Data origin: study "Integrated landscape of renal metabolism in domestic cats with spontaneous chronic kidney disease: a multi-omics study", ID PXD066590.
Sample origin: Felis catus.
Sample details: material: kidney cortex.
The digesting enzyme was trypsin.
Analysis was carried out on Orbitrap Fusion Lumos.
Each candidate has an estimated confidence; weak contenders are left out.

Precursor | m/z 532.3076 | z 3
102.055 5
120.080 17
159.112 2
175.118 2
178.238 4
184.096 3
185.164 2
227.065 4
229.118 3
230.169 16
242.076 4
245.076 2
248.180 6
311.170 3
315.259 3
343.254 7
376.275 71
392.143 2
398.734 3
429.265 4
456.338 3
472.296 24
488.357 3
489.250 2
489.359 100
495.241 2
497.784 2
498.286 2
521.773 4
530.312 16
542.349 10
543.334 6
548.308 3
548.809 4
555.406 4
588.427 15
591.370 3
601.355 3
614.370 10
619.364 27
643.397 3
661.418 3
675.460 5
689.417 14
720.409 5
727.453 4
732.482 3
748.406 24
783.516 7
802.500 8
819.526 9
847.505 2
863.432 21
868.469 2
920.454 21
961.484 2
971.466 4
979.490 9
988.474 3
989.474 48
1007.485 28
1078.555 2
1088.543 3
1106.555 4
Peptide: [+229.1629]-LEFEDGSVLK[+229.1629]
Reliability: confident, 99%
Modifications: a TMT 6/10/11-plex tag on the N-terminus and a TMT 6/10/11-plex tag on K10
Molecular formula: C67[13C]8H121N13[15N]2O22
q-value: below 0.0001
Taxon: Felis catus
Precursor neutral mass: 1593.901 Da
Annotation: 376.275 y1; 489.359 y2; 588.427 y3; 675.460 y4; 732.482 y5; 847.505 y6; 343.254 b1; 472.296 b2; 619.364 b3; 748.406 b4; 863.432 b5; 920.454 b6; 1007.485 b7; 1106.555 b8; 601.355 b3-H2O; 989.474 b7-H2O; 1088.543 b8-H2O; 315.259 a1; 591.370 a3; 720.409 a4; 979.490 a7; 1078.555 a8; 227.065 internal ED-H2O; 245.076 internal ED; 392.143 internal FED; 102.055 immonium E; 120.080 immonium F; 230.169 tag ion